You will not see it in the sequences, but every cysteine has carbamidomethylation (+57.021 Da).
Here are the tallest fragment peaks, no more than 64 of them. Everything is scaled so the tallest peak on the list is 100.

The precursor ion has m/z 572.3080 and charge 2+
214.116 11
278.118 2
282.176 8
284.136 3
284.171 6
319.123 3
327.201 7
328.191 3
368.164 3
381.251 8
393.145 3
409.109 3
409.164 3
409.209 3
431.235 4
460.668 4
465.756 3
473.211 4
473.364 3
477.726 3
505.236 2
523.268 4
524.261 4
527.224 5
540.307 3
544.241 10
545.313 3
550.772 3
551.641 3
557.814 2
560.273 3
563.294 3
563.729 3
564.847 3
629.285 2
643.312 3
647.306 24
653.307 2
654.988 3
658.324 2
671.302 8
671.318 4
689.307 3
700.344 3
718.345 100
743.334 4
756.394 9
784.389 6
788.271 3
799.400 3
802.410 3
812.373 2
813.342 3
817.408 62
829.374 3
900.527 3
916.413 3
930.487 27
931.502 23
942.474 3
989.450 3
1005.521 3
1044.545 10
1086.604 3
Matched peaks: y(2) +HK at 284.171, y(3) +F at 431.235, y(4) +E at 560.273, y(5) +S at 647.306, y(6) +A at 718.345, y(7) +V at 817.408, y(7)(2+) at 409.209, y(8) +L at 930.487, y(8)(2+) at 465.756, y(9) +N at 1044.545, b(2) +VN at 214.116, b(3) +L at 327.201, y(5)-H2O at 629.285, y(6)-H2O at 700.344, y(7)-H2O at 799.400, precursor-H2O(2+) at 563.294
Best candidate: VNLVASEFHK
Posterior probability: 0.99
Theoretical neutral mass: 1142.6084 Da | Precursor error: -6.1 ppm | Neutral mass: 1142.601 Da

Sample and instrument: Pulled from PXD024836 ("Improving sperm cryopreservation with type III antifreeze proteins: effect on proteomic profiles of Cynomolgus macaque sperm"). Recorded for this sample: organism: Macaca fascicularis; material: sperm. Enzymatic digestion was performed using trypsin. Instrument of acquisition: timsTOF Pro.